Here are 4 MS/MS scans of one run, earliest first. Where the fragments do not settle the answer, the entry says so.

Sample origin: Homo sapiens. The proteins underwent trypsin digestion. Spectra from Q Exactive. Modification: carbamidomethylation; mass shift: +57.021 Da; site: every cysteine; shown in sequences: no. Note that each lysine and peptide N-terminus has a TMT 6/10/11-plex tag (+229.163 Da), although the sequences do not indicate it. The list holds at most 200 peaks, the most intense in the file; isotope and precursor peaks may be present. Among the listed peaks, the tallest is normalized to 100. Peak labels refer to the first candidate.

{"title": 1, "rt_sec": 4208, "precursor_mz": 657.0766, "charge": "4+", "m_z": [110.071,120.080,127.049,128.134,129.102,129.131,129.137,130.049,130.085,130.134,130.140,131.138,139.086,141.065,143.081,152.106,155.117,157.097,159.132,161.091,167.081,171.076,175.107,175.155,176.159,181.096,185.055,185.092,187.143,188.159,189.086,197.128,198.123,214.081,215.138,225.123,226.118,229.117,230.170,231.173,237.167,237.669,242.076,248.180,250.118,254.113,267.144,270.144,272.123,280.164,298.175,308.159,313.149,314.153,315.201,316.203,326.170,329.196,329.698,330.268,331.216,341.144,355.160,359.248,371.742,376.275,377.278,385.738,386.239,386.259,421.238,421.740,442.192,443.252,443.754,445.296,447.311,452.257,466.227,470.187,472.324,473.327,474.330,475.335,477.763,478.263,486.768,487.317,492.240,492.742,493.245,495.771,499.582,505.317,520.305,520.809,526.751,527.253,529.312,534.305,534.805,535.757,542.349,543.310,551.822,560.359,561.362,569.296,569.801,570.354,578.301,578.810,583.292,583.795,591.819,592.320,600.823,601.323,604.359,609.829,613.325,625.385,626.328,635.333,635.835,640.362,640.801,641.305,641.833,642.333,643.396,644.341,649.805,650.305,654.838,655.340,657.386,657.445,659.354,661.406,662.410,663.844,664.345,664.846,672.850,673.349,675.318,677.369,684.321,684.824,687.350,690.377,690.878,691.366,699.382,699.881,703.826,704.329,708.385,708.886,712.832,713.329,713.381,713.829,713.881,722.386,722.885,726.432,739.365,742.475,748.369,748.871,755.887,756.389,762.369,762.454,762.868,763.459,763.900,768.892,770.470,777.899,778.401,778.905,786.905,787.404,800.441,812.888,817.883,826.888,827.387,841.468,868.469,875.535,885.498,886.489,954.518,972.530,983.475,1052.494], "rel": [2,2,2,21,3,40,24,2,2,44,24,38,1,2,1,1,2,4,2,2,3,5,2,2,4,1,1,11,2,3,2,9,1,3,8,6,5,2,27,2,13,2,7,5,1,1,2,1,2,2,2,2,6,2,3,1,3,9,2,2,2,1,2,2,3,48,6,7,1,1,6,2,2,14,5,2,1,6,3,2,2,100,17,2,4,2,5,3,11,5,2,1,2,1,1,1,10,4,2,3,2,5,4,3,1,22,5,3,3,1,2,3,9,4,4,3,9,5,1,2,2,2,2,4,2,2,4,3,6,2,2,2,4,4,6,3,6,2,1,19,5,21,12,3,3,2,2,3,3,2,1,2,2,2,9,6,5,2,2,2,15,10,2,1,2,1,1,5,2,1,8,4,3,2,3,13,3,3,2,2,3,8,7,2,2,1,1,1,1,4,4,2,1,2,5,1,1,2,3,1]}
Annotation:
376.28: y1
473.33: y2
237.17: y2 2+
560.36: y3
661.41: y4
762.45: y5
875.54: y6
331.22: b1
487.32: b2
983.48: b6
492.24: b6 2+
535.76: b7 2+
649.81: b9 2+
359.25: y1-NH3
542.35: y3-H2O
643.40: y4-H2O
570.35: b3-H2O
329.20: b4-H3PO4 2+
770.47: b5-H3PO4
385.74: b5-H3PO4 2+
885.50: b6-H3PO4
443.25: b6-H3PO4 2+
972.53: b7-H3PO4
1052.49: b7-H2O
486.77: b7-H3PO4 2+
526.75: b7-H2O 2+
543.31: b8-H3PO4 2+
583.29: b8-H2O 2+
600.82: b9-H3PO4 2+
640.80: b9-H2O 2+
684.32: b10-H3PO4 2+
712.83: b11-H3PO4 2+
762.37: b12-H3PO4 2+
826.89: b13-H3PO4 2+
129.10: internal GV-CO
157.10: internal GV
161.09: internal TS-CO
167.08: internal SP-H2O
171.08: internal TS-H2O
185.09: internal SP
187.14: internal LT-CO
189.09: internal TS
197.13: internal LT-H2O
215.14: internal LT
229.12: internal ID
230.17: tag ion
128.13: reporter ion
129.13: reporter ion
129.14: reporter ion
130.13: reporter ion
130.14: reporter ion
131.14: reporter ion
231.17: tag ion M+1
237.67: y2 2+ M+1
329.70: b4-H3PO4 2+ M+1
377.28: y1 M+1
386.24: b5-H3PO4 2+ M+1
443.75: b6-H3PO4 2+ M+1
474.33: y2 M+1
475.34: y2 M+2
492.74: b6 2+ M+1
493.25: b6 2+ M+2
527.25: b7-H2O 2+ M+1
561.36: y3 M+1
583.80: b8-H2O 2+ M+1
601.32: b9-H3PO4 2+ M+1
641.31: b9-H2O 2+ M+1
650.31: b9 2+ M+1
662.41: y4 M+1
684.82: b10-H3PO4 2+ M+1
713.33: b11-H3PO4 2+ M+1
713.83: b11-H3PO4 2+ M+2
762.87: b12-H3PO4 2+ M+1
763.46: y5 M+1
827.39: b13-H3PO4 2+ M+1
Top candidate: TRTS(ph)IDSIDS(ph)GVELTTSPK
P(correct): 55%
Other candidates: TRT(ph)SIDSIDS(ph)GVELTTSPK - 35%; T(ph)RTSIDSIDS(ph)GVELTTSPK - 5%

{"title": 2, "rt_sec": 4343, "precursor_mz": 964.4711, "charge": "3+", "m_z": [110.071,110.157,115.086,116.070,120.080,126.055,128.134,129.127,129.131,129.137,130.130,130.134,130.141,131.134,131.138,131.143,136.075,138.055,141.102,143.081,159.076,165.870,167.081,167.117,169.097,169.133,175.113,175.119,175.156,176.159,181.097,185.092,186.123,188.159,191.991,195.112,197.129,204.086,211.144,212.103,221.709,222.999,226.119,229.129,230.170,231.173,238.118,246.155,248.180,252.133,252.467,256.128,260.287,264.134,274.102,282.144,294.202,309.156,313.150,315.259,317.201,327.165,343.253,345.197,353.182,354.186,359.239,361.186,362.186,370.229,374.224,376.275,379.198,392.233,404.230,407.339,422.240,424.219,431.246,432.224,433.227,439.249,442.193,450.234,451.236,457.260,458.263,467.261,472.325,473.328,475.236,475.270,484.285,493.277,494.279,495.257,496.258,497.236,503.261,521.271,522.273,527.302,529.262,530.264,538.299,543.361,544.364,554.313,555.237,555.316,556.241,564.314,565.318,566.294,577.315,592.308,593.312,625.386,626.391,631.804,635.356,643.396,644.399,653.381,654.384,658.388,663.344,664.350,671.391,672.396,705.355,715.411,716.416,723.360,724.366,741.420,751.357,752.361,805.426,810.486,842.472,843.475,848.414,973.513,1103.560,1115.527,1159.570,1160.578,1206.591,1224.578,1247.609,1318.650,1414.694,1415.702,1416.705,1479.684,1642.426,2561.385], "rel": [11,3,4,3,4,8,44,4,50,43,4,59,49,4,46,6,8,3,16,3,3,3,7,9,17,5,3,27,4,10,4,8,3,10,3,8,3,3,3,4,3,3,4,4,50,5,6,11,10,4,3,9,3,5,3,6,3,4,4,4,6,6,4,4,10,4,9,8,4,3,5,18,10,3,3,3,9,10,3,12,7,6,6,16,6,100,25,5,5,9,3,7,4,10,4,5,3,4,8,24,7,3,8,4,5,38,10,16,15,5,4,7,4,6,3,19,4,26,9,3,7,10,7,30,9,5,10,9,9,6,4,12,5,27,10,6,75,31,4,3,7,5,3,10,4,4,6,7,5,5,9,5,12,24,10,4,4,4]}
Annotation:
175.12: y1
246.16: y2
359.24: y3
472.33: y4
543.36: y5
658.39: y6
805.43: y7
317.20: b1
374.22: b2
555.24: b3
751.36: b5
848.41: b6
229.13: y2-NH3
741.42: y7-CH4SO
842.47: y8-CH4SO
973.51: y9-CH4SO
1159.57: y11-CH4SO
1414.69: y14-CH4SO
1160.58: y24-NH3 2+
457.26: b3-H3PO4
554.31: b4-H3PO4
653.38: b5-H3PO4
723.36: a5
238.12: internal PSA-H2O
256.13: internal PSA
264.13: internal PPS-H2O
274.10: internal SGE
282.14: internal PPS
313.15: internal PASG
327.17: internal PSAA
353.18: internal PPSA
379.20: internal PPPS
424.22: internal PPSAA
442.19: internal PASGE
450.23: internal PPPSA
495.26: internal PPSAAA
521.27: internal PPPSAA
230.17: tag ion
128.13: reporter ion
129.13: reporter ion
129.13: reporter ion
129.14: reporter ion
130.13: reporter ion
130.13: reporter ion
130.14: reporter ion
131.13: reporter ion
131.14: reporter ion
131.14: reporter ion
231.17: tag ion M+1
354.19: internal PPSA M+1
451.24: internal PPPSA M+1
458.26: b3-H3PO4 M+1
496.26: internal PPSAAA M+1
522.27: internal PPPSAA M+1
544.36: y5 M+1
555.32: b4-H3PO4 M+1
556.24: b3 M+1
654.38: b5-H3PO4 M+1
724.37: a5 M+1
752.36: b5 M+1
843.48: y8-CH4SO M+1
Top candidate: SGT(ph)PVPPPSAAAAPASGEMTM(ox)DALLAR
P(correct): 90%
Other candidates: SGT(ph)PVPPPSAAAAPASGEM(ox)TMDALLAR - 10%
Modifications: phosphorylation on T3 and oxidation on M21 | Monoisotopic mass: 2890.3809 Da

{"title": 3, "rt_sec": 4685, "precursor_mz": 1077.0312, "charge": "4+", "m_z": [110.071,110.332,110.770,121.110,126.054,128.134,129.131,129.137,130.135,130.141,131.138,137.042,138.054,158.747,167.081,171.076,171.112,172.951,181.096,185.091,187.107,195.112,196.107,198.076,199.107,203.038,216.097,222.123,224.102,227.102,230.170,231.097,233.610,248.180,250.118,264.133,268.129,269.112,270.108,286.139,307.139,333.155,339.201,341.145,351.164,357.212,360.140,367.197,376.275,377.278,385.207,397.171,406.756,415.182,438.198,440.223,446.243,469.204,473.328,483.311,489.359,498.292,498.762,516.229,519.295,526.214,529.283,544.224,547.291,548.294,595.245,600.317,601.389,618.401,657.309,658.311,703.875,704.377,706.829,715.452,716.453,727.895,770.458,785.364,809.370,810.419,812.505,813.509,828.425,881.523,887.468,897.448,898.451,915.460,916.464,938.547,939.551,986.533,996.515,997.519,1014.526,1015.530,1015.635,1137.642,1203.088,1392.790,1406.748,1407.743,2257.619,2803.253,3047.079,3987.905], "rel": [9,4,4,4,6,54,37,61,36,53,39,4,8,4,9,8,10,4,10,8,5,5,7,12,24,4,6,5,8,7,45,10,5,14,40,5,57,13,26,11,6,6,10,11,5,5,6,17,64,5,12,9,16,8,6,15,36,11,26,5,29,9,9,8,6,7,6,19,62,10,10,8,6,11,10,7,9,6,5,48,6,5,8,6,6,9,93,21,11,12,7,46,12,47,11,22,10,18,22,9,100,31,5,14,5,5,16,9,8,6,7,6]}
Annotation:
376.28: y1
489.36: y2
618.40: y3
715.45: y4
812.51: y5
406.76: y5 2+
446.24: b2
547.29: b3
828.43: b6
915.46: b7
1014.53: b8
881.52: y6-H3PO4
938.55: y7-H3PO4
1137.64: y9-H3PO4
1406.75: y12-H3PO4
703.88: y12-H3PO4 2+
529.28: b3-H2O
810.42: b6-H2O
897.45: b7-H2O
996.52: b8-H2O
519.30: a3
887.47: a7
986.53: a8
167.08: internal PS-H2O
171.11: internal TP-CO
181.10: internal TP-H2O
185.09: internal PS
187.11: internal SV
195.11: internal PP
199.11: internal TP
216.10: internal QS
227.10: internal PE
231.10: internal TE
268.13: internal PTS-H2O
270.11: internal PGD
286.14: internal PTS
341.15: internal PGDA
360.14: internal TEE
385.21: internal SVPT
415.18: internal PSTE
469.20: internal PGDAQ
498.29: internal PTSVI
544.22: internal PSTEE
657.31: internal PSTEEI
230.17: tag ion
128.13: reporter ion
129.13: reporter ion
129.14: reporter ion
130.14: reporter ion
130.14: reporter ion
131.14: reporter ion
377.28: y1 M+1
548.29: b3 M+1
658.31: internal PSTEEI M+1
704.38: y12-H3PO4 2+ M+1
716.45: y4 M+1
813.51: y5 M+1
898.45: b7-H2O M+1
916.46: b7 M+1
939.55: y7-H3PO4 M+1
997.52: b8-H2O M+1
1015.53: b8 M+1
1407.74: y12-H3PO4 M+1
Top candidate: TDTPPSSVPTSVISTPSTEEIQSETPGDAQGS(ph)PPELK
P(correct): 90%
Modifications: phosphorylation on S32 | Monoisotopic mass: 4304.0878 Da

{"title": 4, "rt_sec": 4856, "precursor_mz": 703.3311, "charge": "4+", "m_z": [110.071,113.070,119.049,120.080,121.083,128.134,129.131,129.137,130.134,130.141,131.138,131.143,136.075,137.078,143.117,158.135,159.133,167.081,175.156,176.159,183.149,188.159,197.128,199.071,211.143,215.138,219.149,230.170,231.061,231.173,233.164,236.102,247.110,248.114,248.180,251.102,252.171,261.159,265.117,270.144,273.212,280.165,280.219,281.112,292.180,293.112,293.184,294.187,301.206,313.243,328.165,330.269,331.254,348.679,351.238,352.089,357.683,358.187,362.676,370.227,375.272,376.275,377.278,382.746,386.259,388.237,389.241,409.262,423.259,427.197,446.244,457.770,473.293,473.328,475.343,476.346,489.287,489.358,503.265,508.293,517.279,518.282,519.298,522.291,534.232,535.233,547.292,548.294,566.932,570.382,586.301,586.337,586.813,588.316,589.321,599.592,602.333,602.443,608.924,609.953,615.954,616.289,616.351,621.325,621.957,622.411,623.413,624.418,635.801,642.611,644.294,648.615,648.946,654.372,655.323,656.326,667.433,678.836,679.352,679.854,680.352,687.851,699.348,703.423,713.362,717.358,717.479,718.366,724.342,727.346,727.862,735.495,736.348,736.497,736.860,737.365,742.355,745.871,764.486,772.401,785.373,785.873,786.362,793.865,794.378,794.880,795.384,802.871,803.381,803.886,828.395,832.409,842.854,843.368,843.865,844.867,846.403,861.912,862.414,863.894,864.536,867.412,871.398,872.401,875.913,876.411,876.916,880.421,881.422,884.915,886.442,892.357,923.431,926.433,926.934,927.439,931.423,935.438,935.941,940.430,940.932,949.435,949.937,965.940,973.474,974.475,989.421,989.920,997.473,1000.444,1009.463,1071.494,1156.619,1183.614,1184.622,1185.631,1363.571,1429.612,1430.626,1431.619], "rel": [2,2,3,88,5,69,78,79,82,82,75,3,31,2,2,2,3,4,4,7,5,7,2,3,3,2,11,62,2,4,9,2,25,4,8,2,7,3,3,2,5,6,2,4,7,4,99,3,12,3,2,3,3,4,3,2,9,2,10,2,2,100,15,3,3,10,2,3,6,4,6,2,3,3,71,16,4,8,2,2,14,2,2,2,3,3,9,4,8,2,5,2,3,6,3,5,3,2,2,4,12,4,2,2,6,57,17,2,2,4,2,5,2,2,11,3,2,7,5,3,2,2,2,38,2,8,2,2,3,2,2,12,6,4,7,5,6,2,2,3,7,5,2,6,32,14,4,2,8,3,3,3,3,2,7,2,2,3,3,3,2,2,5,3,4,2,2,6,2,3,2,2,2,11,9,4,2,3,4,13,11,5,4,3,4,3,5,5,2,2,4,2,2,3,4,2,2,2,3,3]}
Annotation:
376.28: y1
475.34: y2
622.41: y3
735.50: y4
864.54: y5
301.21: b1
388.24: b2
517.28: b3
717.48: y4-H2O
370.23: b2-H2O
586.30: b4-H3PO4
745.87: b10-H3PO4 2+
803.38: b11-H3PO4 2+
843.37: b11-H2O 2+
843.87: b11-NH3 2+
989.42: b13-H3PO4 2+
273.21: a1
489.29: a3
678.84: parent-H3PO4 4+
231.06: internal DD
233.16: internal IF-CO
261.16: internal IF
473.29: internal KD
588.32: internal KDD
602.33: internal EKD
616.35: internal EEK
717.36: internal EKDD
120.08: imm. F
136.08: imm. Y
230.17: tag ion
128.13: reporter ion
129.13: reporter ion
129.14: reporter ion
130.13: reporter ion
130.14: reporter ion
131.14: reporter ion
131.14: reporter ion
121.08: imm. F M+1
137.08: imm. Y M+1
231.17: tag ion M+1
377.28: y1 M+1
389.24: b2 M+1
476.35: y2 M+1
518.28: b3 M+1
589.32: internal KDD M+1
623.41: y3 M+1
624.42: y3 M+2
718.37: internal EKDD M+1
736.50: y4 M+1
803.89: b11-H3PO4 2+ M+1
989.92: b13-H3PO4 2+ M+1
Top candidate: ASES(ph)SSEEKDDY(ph)EIFVK
P(correct): 35%
Other candidates: ASESSS(ph)EEKDDY(ph)EIFVK - 25%; ASESS(ph)SEEKDDY(ph)EIFVK - 20%; ASES(ph)SS(ph)EEKDDYEIFVK - 10%